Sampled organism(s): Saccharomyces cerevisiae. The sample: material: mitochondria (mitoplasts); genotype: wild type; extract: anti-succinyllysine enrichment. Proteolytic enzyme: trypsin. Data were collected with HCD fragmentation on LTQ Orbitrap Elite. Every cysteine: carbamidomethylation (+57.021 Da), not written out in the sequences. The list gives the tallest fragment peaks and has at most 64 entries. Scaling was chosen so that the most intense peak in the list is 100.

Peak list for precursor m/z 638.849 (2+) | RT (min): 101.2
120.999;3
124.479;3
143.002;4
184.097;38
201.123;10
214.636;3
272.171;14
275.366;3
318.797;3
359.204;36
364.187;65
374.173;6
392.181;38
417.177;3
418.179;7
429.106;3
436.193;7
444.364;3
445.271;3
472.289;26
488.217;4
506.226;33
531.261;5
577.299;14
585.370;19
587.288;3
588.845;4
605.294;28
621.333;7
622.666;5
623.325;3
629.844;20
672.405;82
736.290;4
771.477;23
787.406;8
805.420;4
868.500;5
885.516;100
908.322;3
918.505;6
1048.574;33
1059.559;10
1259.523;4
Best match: K[Succinyl]YNVSIISPR (99%)
Calculated monoisotopic mass: 1275.6823 Da
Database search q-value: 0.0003
Protein's organism: Saccharomyces cerevisiae
Observed mass: 1275.683 Da
Order taken from the database: P9-R10
Peaks accounted for: 885.516: y8; 672.405: y6; 364.187: a2; 392.181: b2; 359.204: y3; 506.226: b3; 1048.574: y9; 605.294: b4; 472.289: y4; 771.477: y7; 629.844: prec-H2O^2+; 585.370: y5; 272.171: y2; 577.299: a4; 201.123: a1; 787.406: b6-H2O; 918.505: b7; 374.173: b2-H2O; 868.500: y8-NH3; 805.420: b6; 488.217: b3-H2O; 587.288: b4-H2O